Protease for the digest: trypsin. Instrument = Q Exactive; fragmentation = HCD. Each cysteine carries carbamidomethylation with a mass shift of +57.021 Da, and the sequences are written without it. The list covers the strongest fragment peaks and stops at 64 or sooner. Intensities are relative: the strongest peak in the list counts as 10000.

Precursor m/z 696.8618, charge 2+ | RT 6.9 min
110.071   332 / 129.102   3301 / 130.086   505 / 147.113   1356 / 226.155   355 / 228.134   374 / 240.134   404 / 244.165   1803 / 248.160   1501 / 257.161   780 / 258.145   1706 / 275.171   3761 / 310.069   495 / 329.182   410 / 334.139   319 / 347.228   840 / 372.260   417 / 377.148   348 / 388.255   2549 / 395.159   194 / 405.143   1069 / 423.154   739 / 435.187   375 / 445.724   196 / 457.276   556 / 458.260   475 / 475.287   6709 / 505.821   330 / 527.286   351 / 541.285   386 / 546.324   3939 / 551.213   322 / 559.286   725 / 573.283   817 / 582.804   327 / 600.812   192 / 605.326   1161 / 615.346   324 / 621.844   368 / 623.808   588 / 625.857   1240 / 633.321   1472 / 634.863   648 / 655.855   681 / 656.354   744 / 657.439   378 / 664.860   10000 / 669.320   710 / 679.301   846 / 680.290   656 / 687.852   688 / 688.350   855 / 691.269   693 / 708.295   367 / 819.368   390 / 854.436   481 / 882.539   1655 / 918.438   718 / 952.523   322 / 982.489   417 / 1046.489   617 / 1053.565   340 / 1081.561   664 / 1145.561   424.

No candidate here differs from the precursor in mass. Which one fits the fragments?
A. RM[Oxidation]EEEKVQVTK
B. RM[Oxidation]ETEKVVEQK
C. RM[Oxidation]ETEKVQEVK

The answer is A. Matches (b and y ions) = 11 for A, 4 for B and 3 for C.

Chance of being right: 99%
Fragment matches:
147.113  y1+
248.160  y2+
347.228  y3+
475.287  y4+
691.269  b5+
819.368  b6+
918.438  b7+
1046.489  b8+
1145.561  b9+
573.283  b9++
623.808  b10++
129.102  y1-H2O+
130.086  y1-NH3+
457.276  y4-H2O+
458.260  y4-NH3+
854.436  b7-CH4SO+
982.489  b8-CH4SO+
1081.561  b9-CH4SO+
664.860  prec-CH4SO++
687.852  prec-H2O++
688.350  prec-NH3++
329.182  int QVT